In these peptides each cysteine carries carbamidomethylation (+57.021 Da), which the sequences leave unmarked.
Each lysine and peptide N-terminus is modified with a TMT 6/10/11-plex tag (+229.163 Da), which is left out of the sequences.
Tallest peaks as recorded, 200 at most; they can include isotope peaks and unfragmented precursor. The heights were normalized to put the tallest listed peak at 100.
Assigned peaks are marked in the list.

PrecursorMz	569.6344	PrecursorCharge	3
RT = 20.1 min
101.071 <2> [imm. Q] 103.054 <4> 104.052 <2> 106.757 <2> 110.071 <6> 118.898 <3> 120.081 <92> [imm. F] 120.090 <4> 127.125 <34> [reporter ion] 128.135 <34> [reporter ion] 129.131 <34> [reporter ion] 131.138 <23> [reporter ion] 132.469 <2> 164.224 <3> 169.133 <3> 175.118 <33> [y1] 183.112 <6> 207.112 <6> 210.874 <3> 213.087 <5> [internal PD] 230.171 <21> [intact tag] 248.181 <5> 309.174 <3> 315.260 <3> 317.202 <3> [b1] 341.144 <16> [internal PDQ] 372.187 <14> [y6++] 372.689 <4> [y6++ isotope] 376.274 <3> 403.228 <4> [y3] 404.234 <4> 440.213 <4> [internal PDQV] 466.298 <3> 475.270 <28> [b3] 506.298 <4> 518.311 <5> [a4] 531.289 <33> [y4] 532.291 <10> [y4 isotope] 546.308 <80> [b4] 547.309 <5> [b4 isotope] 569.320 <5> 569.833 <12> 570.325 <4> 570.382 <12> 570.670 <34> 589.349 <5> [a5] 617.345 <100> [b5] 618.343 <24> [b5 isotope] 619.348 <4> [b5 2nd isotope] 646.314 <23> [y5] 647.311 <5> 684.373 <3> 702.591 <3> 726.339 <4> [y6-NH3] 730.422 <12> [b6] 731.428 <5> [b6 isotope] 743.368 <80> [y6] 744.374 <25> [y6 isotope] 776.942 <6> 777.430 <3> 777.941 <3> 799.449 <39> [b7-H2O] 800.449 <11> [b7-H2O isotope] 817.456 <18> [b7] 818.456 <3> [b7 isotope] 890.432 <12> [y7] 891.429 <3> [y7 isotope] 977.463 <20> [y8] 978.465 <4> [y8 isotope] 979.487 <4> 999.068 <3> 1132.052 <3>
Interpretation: SSAAALSFPDQVER
Chance of being right: 0.99
Modified residues: only the fixed ones; Formula: C71[13C]4H120N19[15N]O25; Calculated monoisotopic mass: 1705.8838 Da; Cleavages seen: 11 of 13

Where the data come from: The origin of the sample is Qipengyuania flava. The study asks how the cold-seep bacterium Erythrobacter flavus 21-3, which lacks the Sox complex, oxidises thiosulfate and makes zero-valent sulfur. TMT proteomics compared cells grown in 2216E medium with or without 40 mM thiosulfate, harvested at 18 h and 36 h, in three biological replicates. Candidate genes were then tested with knockout mutants. Cells lysed in 8 M urea with sonication, reduced, alkylated and digested with trypsin; TMT labelled; high-pH reversed-phase fractionation into 18 fractions; nanoLC-MS/MS on a Q Exactive Plus with an EASY-nLC 1000. Recorded for this sample: strain: 21-3; genome: CP032228; material: cells; genotype: wild type; medium: 2216E marine broth in artificial seawater. Digestion of the proteins employed trypsin. Run on Q Exactive Plus, fragmented with HCD.